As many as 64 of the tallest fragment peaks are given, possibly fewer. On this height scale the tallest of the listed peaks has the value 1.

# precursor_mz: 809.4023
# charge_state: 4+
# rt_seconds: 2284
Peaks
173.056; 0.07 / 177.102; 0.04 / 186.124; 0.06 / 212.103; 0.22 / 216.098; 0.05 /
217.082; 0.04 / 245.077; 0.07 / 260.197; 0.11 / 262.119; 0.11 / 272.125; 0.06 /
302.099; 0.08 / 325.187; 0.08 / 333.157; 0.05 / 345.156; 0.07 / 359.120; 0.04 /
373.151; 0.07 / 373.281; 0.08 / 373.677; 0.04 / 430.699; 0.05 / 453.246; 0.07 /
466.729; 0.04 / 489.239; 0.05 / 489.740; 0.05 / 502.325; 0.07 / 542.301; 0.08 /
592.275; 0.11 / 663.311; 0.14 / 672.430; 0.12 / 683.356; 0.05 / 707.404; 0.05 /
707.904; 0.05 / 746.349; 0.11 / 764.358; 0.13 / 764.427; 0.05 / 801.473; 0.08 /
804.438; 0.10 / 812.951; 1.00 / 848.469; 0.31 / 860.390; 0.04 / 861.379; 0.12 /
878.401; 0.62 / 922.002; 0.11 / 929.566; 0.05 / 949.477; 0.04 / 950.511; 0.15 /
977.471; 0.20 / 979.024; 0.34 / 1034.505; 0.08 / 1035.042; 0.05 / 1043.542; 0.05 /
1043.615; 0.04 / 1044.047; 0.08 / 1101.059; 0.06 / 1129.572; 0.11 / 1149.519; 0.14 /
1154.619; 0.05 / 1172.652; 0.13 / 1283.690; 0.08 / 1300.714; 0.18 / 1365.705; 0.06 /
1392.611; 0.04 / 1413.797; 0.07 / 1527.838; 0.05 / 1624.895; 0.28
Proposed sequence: KYGQDATNVGDEGGFAPNIQENKEGLELLK (firm)
Monoisotopic mass: 3233.5841 Da; Intensity explained: 93%; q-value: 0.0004; Measured neutral mass: 3233.580 Da; Order not fixed by the main ion series: K1-D5, G25-L26, L29-K30
Annotated peaks:
y2: 260.20
y3: 373.28
y4: 502.33
y6: 672.43
y7: 801.47
y8: 929.57
y9: 1043.62
y10: 1172.65
y11: 1300.71
y12: 1413.80
y12²⁺: 707.40
y13: 1527.84
y13²⁺: 764.43
y14: 1624.90
y14²⁺: 812.95
y14³⁺: 542.30
y15²⁺: 848.47
y16²⁺: 922.00
y17²⁺: 950.51
y18²⁺: 979.02
y19²⁺: 1043.54
y20²⁺: 1101.06
y21²⁺: 1129.57
b5: 592.28
b6: 663.31
b7: 764.36
b8: 878.40
b9: 977.47
b9²⁺: 489.24
b11: 1149.52
b14: 1392.61
y11-NH3: 1283.69
y14-NH3²⁺: 804.44
y19-NH3²⁺: 1035.04
b7-H2O: 746.35
b7-H2O²⁺: 373.68
b8-H2O: 860.39
b8-NH3: 861.38
b8-H2O²⁺: 430.70
a9: 949.48
internal GD: 173.06
internal PN: 212.10
internal TN: 216.10
internal DE-CO: 217.08
internal DE: 245.08
internal GGF: 262.12
internal VGD: 272.13
internal GDE: 302.10
internal PNI: 325.19
internal GGFA: 333.16
internal GDEG: 359.12
internal PNIQ: 453.25
b9²⁺ M+1: 489.74
y12²⁺ M+1: 707.90
y19²⁺ M+1: 1044.05

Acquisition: The sample was digested using trypsin. Run on Orbitrap Fusion, fragmented with HCD.